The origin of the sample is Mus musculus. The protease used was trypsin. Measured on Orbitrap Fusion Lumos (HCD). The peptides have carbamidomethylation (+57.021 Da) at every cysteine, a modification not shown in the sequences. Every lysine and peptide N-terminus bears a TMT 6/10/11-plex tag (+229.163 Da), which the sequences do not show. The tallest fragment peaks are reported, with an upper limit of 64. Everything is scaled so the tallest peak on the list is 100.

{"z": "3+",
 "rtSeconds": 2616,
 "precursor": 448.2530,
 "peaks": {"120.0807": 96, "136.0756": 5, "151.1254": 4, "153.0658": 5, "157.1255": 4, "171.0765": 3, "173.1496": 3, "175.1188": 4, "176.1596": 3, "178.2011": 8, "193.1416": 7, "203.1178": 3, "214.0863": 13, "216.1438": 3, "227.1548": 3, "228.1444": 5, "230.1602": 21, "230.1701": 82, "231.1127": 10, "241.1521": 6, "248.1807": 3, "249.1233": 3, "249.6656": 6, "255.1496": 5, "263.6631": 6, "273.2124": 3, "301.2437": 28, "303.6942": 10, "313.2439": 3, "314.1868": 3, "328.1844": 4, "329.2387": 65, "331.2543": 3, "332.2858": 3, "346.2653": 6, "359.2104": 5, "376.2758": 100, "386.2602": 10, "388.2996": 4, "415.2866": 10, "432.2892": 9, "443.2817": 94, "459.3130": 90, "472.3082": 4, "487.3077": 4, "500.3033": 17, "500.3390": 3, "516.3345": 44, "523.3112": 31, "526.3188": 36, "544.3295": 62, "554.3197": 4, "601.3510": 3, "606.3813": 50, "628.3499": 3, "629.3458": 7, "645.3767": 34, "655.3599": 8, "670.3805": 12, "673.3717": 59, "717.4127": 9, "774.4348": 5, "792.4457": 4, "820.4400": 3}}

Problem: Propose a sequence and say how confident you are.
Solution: VNTEFM(ox)K - high, 99%

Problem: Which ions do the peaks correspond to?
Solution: 376.2758 = y1 | 120.0807 = immonium F | 443.2817 = b2 | 459.3130 = y2-CH4SO | 230.1701 = intact tag | 329.2387 = b1 | 544.3295 = b3 | 673.3717 = b4 | 606.3813 = y3-CH4SO | 516.3345 = a3 | 526.3188 = b3-H2O | 645.3767 = a4 | 523.3112 = y2 | 301.2437 = a1 | 670.3805 = y3 | 415.2866 = a2 | 655.3599 = b4-H2O | 792.4457 = a5 | 820.4400 = b5

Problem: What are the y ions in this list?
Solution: y1, y2 and y3.

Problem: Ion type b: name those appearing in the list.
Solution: b1, b2, b3, b4 and b5.